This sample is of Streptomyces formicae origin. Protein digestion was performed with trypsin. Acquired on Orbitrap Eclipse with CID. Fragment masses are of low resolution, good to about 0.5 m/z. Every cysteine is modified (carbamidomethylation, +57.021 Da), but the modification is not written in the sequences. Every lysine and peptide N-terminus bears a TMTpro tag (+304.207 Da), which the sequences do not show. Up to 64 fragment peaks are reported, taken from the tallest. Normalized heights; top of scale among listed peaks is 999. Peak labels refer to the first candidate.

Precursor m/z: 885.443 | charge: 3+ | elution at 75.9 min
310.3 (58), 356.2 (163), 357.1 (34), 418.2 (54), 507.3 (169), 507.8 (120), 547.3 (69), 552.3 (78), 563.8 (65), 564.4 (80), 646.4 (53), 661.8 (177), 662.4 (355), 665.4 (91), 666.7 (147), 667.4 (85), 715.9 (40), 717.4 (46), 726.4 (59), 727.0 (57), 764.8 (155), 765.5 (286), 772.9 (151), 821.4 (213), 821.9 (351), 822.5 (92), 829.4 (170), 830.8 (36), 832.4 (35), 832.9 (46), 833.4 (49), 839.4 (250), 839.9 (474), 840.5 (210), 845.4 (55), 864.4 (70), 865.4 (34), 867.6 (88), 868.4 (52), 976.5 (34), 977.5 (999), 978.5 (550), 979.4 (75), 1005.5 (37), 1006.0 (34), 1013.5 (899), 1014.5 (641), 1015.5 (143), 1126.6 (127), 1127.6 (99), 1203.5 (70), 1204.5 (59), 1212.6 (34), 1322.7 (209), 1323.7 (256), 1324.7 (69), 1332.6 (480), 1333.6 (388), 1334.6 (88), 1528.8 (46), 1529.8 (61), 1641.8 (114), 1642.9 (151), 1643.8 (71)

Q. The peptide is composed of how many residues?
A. 22 residues.

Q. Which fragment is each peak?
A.
m/z 418.2: y4
m/z 547.3: y5
m/z 646.4: y6
m/z 717.4: y7
m/z 845.4: y8
m/z 1013.5: y10
m/z 507.3: y10++
m/z 1126.6: y11
m/z 563.8: y11++
m/z 1322.7: y13
m/z 661.8: y13++
m/z 726.4: y14++
m/z 839.9: y16++
m/z 864.4: b5
m/z 977.5: b6
m/z 1203.5: b8
m/z 1332.6: b9
m/z 1528.8: b11
m/z 764.8: b11++
m/z 1641.8: b12
m/z 821.4: b12++
m/z 865.4: b5 isotope
m/z 978.5: b6 isotope
m/z 1014.5: y10 isotope
m/z 1127.6: y11 isotope
m/z 1204.5: b8 isotope
m/z 1333.6: b9 isotope

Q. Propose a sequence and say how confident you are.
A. DVDDDLPEEPVIPAQAVEGEGR (99%)

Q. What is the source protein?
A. Glycosyl transferase, family 2 (KY5_3198c, A0A291Q9L9), residues 1059 to 1080.

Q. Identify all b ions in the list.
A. b5, b6, b8, b9, b11 and b12.